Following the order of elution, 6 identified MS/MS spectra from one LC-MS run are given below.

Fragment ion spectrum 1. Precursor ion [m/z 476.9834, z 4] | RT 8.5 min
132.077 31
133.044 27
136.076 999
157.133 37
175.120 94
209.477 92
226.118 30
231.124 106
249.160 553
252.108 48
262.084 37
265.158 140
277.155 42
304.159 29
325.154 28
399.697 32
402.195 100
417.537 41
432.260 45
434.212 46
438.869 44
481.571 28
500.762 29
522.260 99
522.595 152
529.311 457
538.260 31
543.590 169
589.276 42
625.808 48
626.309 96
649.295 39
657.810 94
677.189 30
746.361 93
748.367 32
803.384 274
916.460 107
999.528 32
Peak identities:
175.120,y(1) +R
304.159,y(2) +E
432.260,y(3) +K
529.311,y(4) +P
265.158,y(4)^2
746.361,y(6) +GC[Carbamidomethyl]
803.384,y(7) +G
402.195,y(7)^2
916.460,y(8) +L
589.276,y(10)^2 +NM[Oxidation]
657.810,y(11)^2 +H
438.869,y(11)^3
481.571,y(12)^3 +K
543.590,y(14)^3 +AD
277.155,b(2) +YI
625.808,y(11)-64^2
649.295,y(11)-17^2
249.160,a(2)
252.108,internal-HN
262.084,internal-NM[Oxidation]
133.044,imm. C(cam)
136.076,imm. Y
First choice: YIADKHNM[Oxidation]LGGC[Carbamidomethyl]PKER
ID confidence: almost certain
Also possible: n/a
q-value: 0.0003
Protein: Glutathione S-transferase class-mu 26 kDa isozyme (P08515)
Taxon: Schistosoma japonicum

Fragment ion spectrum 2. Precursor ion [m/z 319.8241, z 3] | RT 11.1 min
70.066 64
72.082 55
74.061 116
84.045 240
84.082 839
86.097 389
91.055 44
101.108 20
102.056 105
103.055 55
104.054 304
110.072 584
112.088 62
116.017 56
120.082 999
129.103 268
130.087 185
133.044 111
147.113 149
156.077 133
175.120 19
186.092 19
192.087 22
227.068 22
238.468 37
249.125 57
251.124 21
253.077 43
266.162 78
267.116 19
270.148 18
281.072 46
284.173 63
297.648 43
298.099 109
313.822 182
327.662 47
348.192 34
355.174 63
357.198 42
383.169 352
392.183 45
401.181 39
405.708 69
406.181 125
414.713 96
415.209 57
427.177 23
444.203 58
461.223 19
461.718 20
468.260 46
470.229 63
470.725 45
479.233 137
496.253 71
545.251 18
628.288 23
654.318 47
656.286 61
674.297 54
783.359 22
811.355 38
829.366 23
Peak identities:
147.113,y(1) +K
74.061,y(1)^2
284.173,y(2) +H
444.203,y(3) +C[Carbamidomethyl]
414.713,y(6)^2 +REV
674.297,b(5)
811.355,b(6) +H
406.181,b(6)^2
129.103,y(1)-18
130.087,y(1)-17
266.162,y(2)-18
427.177,y(3)-17
405.708,y(6)-18^2
496.253,b(4)-18
249.125,b(4)-17^2
656.286,b(5)-18
102.056,a(1)
783.359,a(6)
313.822,parent-18^3
479.233,parent^2
545.251,internal-REVC[Carbamidomethyl]
72.082,imm. V
84.045,imm. E-18
84.082,imm. K-17
101.108,imm. K
110.072,imm. H
112.088,imm. R-17
133.044,imm. C(cam)
First choice: EREVC[Carbamidomethyl]HK
ID confidence: highly likely
Also possible: n/a
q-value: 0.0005
Protein: Tissue-resident T-cell transcription regulator protein ZNF683 (ZNF683, Q8IZ20)
Taxon: Homo sapiens

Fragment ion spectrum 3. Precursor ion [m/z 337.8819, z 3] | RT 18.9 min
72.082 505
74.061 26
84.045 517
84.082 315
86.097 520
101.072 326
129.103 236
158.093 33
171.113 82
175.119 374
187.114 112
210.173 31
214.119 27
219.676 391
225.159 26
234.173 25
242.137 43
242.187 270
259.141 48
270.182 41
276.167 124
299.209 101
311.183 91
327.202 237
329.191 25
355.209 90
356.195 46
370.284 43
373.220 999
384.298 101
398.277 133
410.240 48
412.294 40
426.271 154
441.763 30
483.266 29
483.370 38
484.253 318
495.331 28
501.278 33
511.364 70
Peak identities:
175.119,y(1) +R
276.167,y(2) +T
373.220,y(3) +P
187.114,y(3)^2
501.278,y(4) +Q
242.187,b(2) +IK
299.209,b(3) +G
412.294,b(4) +L
511.364,b(5) +V
158.093,y(1)-17
259.141,y(2)-17
355.209,y(3)-18
356.195,y(3)-17
483.266,y(4)-18
484.253,y(4)-17
242.137,y(4)-18^2
225.159,b(2)-17
384.298,a(4)
483.370,a(5)
171.113,internal-GL
270.182,internal-GLV
398.277,internal-KGLV
72.082,imm. V
74.061,imm. T
84.045,imm. Q-17
84.082,imm. K-17
86.097,imm. L/I
101.072,imm. Q
First choice: IKGLVQPTR
ID confidence: almost certain
Also possible: n/a
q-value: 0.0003
Protein: Glutathione S-transferase class-mu 26 kDa isozyme (P08515)
Taxon: Schistosoma japonicum

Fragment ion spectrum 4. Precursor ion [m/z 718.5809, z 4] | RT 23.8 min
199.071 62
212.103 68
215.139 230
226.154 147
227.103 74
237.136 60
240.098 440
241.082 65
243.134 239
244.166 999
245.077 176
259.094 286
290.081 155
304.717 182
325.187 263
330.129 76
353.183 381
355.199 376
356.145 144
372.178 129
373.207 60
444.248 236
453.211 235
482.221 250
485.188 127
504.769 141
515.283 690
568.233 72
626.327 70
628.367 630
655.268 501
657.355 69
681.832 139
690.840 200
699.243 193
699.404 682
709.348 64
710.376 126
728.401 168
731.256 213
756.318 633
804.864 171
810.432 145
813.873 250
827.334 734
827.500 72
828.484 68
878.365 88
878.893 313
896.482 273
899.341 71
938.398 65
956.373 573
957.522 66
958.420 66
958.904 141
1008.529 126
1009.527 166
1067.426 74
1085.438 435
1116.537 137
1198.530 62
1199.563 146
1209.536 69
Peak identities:
244.166,y(2) +PK
373.207,y(3) +E
444.248,y(4) +A
628.367,y(6) +LA
699.404,y(7) +A
1116.537,y(10) +C[Carbamidomethyl]EQ
259.094,b(2) +EE
515.283,b(4) +KK
657.355,b(6) +AA
728.401,b(7) +A
896.482,b(9) +PA
626.327,b(12)^2 +PEE
690.840,b(13)^2 +E
813.873,b(15)^2 +MD
958.420,b(17)^2 +EC[Carbamidomethyl]
226.154,y(2)-18
355.199,y(3)-18
810.432,y(8)-17
241.082,b(2)-18
710.376,b(7)-18
681.832,b(13)-18^2
804.864,b(15)-18^2
227.103,internal-PE
245.077,internal-DE
290.081,internal-EC[Carbamidomethyl]
356.145,internal-PEE
485.188,internal-PEEE
731.256,internal-PEEEMD
First choice: EEKKAAAPAPEEEMDEC[Carbamidomethyl]EQALAAEPK
ID confidence: almost certain
Also possible: n/a
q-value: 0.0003
Protein: Elongation factor 1-gamma (EEF1G, P26641)
Taxon: Homo sapiens

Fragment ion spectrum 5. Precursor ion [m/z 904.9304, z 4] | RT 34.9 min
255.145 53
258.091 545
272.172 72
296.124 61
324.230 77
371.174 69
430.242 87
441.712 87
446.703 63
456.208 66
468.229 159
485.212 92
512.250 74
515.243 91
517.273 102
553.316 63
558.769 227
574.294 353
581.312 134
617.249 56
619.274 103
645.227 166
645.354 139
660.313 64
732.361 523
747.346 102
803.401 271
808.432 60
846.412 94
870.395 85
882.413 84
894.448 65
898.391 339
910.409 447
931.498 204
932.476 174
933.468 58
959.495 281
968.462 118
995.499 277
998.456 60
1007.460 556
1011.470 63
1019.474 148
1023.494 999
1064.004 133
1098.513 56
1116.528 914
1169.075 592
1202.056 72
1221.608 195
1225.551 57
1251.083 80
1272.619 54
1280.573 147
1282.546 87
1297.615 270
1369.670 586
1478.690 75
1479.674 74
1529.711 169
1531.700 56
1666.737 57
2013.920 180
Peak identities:
272.172,y(2) +PR
430.242,y(4) +GT
517.273,y(5) +S
574.294,y(6) +G
732.361,y(8) +SA
803.401,y(9) +A
1019.474,y(11) +SE
1116.528,y(12) +P
558.769,y(12)^2
1272.619,y(14) +GV
1369.670,y(15) +P
1529.711,y(16) +C[Carbamidomethyl]
2013.920,y(20)
1007.460,y(20)^2
1064.004,y(21)^2 +L
1169.075,y(23)^2 +PL
1297.615,y(25)^2 +PC[Carbamidomethyl]
660.313,b(6)
747.346,b(7) +S
910.409,b(8) +Y
1023.494,b(9) +L
512.250,b(9)^2
1280.573,b(11) +PC[Carbamidomethyl]
894.448,b(16)^2
1251.083,b(22)^2
255.145,y(2)-17
1098.513,y(12)-18
998.456,y(20)-18^2
846.412,b(8)-64
446.703,b(8)-18^2
959.495,b(9)-64
882.413,a(8)
995.499,a(9)
258.091,internal-PC[Carbamidomethyl]
324.230,internal-PLL
371.174,internal-LPC[Carbamidomethyl]
468.229,internal-LPC[Carbamidomethyl]P
485.212,internal-PSYH
581.312,internal-PC[Carbamidomethyl]PLL
First choice: ARM[Oxidation]GVESYLPC[Carbamidomethyl]PLLPSYHC[Carbamidomethyl]PGVPSEASAGSGTPR
ID confidence: almost certain
Also possible: n/a
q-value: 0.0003
Protein: Prolyl hydroxylase EGLN2 (EGLN2, Q96KS0)
Taxon: Homo sapiens

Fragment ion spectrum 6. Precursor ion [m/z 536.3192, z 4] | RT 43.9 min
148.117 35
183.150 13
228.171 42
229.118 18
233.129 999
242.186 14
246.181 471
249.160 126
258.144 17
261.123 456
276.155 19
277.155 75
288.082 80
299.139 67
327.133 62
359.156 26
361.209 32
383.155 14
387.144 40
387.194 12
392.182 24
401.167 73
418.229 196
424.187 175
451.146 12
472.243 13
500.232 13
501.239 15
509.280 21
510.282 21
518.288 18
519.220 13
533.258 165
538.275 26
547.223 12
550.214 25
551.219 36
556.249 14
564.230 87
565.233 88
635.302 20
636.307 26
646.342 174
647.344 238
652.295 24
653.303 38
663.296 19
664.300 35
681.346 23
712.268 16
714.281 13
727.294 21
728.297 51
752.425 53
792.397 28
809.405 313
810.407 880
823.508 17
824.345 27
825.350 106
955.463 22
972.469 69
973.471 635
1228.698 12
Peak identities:
276.155,y(2) +EK
518.288,y(4) +LE
681.346,y(5) +Y
752.425,y(12)^2
242.186,b(2) +IK
258.144,y(2)-18
387.194,y(3)-18
First choice: IKGLVQPTRLLLEYLEEK
ID confidence: highly likely
Also possible: n/a
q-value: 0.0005
Protein: Glutathione S-transferase class-mu 26 kDa isozyme (P08515)
Taxon: Schistosoma japonicum

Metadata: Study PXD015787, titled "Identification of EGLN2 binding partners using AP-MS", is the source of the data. This one is from Homo sapiens. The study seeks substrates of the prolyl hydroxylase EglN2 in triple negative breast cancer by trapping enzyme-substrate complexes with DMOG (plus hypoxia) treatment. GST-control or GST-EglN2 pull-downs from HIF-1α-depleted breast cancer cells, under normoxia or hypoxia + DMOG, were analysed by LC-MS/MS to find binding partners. Recorded for this sample: material: cell lysate GST pull-down; extract: GST affinity purification, tryptic peptides. Protease used: trypsin. Acquisition: HCD on Q Exactive.